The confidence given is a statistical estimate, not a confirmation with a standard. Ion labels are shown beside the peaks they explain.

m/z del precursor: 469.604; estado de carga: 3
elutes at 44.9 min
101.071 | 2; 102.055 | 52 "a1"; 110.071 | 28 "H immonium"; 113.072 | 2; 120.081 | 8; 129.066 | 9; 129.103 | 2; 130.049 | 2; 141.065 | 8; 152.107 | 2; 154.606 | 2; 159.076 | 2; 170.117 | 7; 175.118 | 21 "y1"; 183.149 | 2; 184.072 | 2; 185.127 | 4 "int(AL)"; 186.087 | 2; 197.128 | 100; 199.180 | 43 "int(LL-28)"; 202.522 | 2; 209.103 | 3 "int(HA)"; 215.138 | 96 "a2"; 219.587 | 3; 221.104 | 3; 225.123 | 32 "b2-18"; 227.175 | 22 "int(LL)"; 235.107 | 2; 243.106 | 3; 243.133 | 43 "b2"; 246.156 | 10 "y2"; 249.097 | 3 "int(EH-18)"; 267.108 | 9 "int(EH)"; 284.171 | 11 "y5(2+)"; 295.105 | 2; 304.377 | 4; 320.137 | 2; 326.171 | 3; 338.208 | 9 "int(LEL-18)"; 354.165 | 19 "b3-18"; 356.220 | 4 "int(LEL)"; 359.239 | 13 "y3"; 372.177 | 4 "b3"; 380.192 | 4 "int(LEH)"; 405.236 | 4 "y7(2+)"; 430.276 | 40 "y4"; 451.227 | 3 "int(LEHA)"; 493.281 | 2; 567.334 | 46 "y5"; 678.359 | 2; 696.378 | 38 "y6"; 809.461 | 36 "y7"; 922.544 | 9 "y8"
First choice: ELELLLEHALAR [0.99]
Molecular formula: C63H107N17O19
Theoretical neutral mass: 1405.7929 Da
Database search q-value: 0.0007
Order taken from the database: E1-L2

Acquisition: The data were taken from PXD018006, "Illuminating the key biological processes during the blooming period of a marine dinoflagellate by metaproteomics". Sample: Prorocentrum donghaiense. Sample conditions: material: cells (field phytoplankton); setting: coastal sea, dinoflagellate bloom area; extract: tryptic peptides, high-pH reversed-phase fraction. Enzymatic digestion was performed using trypsin. Mass spectrometer Q Exactive HF, fragmentation HCD.